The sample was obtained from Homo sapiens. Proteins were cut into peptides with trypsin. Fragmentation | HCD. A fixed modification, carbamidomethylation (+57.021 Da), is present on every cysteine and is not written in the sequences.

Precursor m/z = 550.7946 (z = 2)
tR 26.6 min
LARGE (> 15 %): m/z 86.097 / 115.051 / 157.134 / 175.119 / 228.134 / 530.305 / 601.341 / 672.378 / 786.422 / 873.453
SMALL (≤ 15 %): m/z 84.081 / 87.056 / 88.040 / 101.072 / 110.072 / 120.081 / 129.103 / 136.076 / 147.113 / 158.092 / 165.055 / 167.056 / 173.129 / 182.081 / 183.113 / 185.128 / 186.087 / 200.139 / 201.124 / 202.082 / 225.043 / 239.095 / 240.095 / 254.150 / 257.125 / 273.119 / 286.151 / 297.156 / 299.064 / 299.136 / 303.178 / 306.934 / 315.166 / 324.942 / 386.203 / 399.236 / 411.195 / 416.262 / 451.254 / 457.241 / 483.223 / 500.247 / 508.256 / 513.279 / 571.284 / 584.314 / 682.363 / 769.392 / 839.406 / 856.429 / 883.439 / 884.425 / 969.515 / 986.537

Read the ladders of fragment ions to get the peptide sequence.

The precursor ion (m/z 550.7946, charge 2+) has a neutral mass of 1099.575 Da.

y ladder, starting at 19.018 for water plus a proton, read from the C-terminus:
y1 175.119: +156.101 = R
y2 303.178: +128.059 = Q
y3 416.262: +113.084 = L/I
y4 530.305: +114.043 = N
y5 601.341: +71.036 = A
y6 672.378: +71.037 = A
y7 786.422: +114.044 = N
y8 873.453: +87.031 = S
y9 986.537: +113.084 = L/I
Intact peptide (MH+) less the final y ion: 114.04 = a gap consistent with N, or G + G

Reading the b ions from the N-terminus, with a proton (1.007) as the start:
b? 115.051: +114.044 = a gap consistent with N, or G + G
b? 228.134: +113.083 = L/I
b? 315.166: +87.032 = S
b? 500.247: +185.081 = a gap that fits A + N, or G + Q (order open)
b? 571.284: +71.037 = A

Combined: [114.044 Da]LSNAANLQR. These steps give only the mass of each gap. L is written for L/I.

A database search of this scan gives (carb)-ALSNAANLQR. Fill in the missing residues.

Gap 114.044 -> (carb)-A (114.043)
The peptide's calculated mass is 1099.573 Da.

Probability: 99%
Assignments: [(86.097, "immonium L/I"), (87.056, "a1"), (101.072, "immonium Q"), (115.051, "b1"), (158.092, "y1-NH3"), (173.129, "int. LS-CO"), (175.119, "y1"), (183.113, "int. LS-H2O"), (186.087, "int. NA"), (200.139, "a2"), (201.124, "int. LS"), (202.082, "int. SN"), (228.134, "b2"), (257.125, "int. NAA"), (273.119, "int. SNA"), (286.151, "y2-NH3"), (297.156, "b3-H2O"), (303.178, "y2"), (315.166, "b3"), (386.203, "int. LSNA"), (399.236, "y3-NH3"), (411.195, "b4-H2O"), (416.262, "y3"), (483.223, "b5-NH3"), (500.247, "b5"), (513.279, "y4-NH3"), (530.305, "y4"), (571.284, "b6"), (584.314, "y5-NH3"), (601.341, "y5"), (672.378, "y6"), (769.392, "y7-NH3"), (786.422, "y7"), (856.429, "y8-NH3"), (873.453, "y8"), (969.515, "y9-NH3"), (986.537, "y9")]